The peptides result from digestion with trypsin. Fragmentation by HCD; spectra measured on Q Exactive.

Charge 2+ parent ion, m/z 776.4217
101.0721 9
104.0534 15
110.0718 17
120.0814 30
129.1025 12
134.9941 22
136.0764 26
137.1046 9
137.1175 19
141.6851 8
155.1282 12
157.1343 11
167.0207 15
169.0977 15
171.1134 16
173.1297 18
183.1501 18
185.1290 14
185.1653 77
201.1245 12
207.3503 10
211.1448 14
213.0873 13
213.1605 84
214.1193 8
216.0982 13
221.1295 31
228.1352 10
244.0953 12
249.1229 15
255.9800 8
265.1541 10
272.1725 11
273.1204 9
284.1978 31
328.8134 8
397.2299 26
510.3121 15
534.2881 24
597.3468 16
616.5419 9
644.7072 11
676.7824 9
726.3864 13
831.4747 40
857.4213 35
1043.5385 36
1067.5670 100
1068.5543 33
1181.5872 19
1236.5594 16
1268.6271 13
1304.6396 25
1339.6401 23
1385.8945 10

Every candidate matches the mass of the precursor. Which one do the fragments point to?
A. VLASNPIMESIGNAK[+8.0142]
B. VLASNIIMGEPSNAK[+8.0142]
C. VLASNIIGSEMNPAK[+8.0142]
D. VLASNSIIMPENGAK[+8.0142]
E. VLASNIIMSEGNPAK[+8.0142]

A; VLASNPIMESIGNAK[+8.0142].

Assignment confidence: 0.99
Ion assignments: imm(M) at 104.05; y1-H2O at 137.12; y1 at 155.13; internal LA-CO at 157.13; internal IG at 171.11; internal SI-CO at 173.13; internal PI-CO at 183.15; internal LA at 185.13; a2 at 185.17; internal SI at 201.12; internal PI at 211.14; b2 at 213.16; internal ASN at 273.12; b3 at 284.20; y4 at 397.23; y5 at 510.31; y10^2 at 534.29; y6 at 597.35; y7 at 726.39; y8 at 857.42; y10 at 1067.57; y12 at 1268.63